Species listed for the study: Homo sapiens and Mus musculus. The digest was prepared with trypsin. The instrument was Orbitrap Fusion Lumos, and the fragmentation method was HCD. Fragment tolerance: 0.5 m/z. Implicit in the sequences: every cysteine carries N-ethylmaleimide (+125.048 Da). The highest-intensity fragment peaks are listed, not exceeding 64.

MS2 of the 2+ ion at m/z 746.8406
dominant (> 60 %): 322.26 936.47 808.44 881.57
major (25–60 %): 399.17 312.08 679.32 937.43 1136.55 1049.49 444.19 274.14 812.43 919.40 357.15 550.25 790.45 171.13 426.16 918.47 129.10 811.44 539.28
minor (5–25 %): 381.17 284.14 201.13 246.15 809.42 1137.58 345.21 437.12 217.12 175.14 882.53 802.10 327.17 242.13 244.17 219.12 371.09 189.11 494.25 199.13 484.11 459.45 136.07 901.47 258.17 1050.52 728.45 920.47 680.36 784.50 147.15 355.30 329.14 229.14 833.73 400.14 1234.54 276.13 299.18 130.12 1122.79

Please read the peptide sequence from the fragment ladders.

The precursor sits at m/z 746.8406 with charge 2+, so the neutral mass is 1491.667 Da.

Here is the y series, read from the C-terminus and starting from water plus a proton (19.018):
y1 175.14: +156.12 = R
y2 322.26: +147.12 = F
y3 437.12: +114.86 = D
y4 550.25: +113.13 = L/I
y5 679.32: +129.07 = E
y6 808.44: +129.12 = E
y7 936.47: +128.03 = K/Q
y8 1049.49: +113.02 = L/I
y9 1136.55: +87.06 = S
Interval from the last y ion to the full peptide (MH+): 356.12 = a gap (could be C(+125.05) + K/Q, in either order)

The b ions, taken from the N-terminus, build up from a proton (1.007):
b2 357.15: +356.14 = a gap (could be C(+125.05) + K/Q, in either order)
b3 444.19: +87.04 = S

What the steps support is (356.14 Da)SL(K/Q)EELDFR; they leave the rest open. Read L as L or I.

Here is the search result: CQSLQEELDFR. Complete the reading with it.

Gap 356.14 -> C(+125.05)Q (356.115)
Total: 1491.666 Da calculated, 1491.667 Da from the precursor.

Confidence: 0.99
Fragment assignments: 322.26: y2; 936.47: y7; 808.44: y6; 679.32: y5; 937.43: y7 M+1; 1136.55: y9; 1049.49: y8; 444.19: b3; 919.40: y7-NH3; 357.15: b2; 550.25: y4; 426.16: b3-H2O; 918.47: y7-H2O; 539.28: b4-H2O; 201.13: a1; 809.42: y6 M+1; 1137.58: y9 M+1; 437.12: y3; 175.14: y1; 1050.52: y8 M+1; 920.47: y7-NH3 M+1; 680.36: y5 M+1; 329.14: a2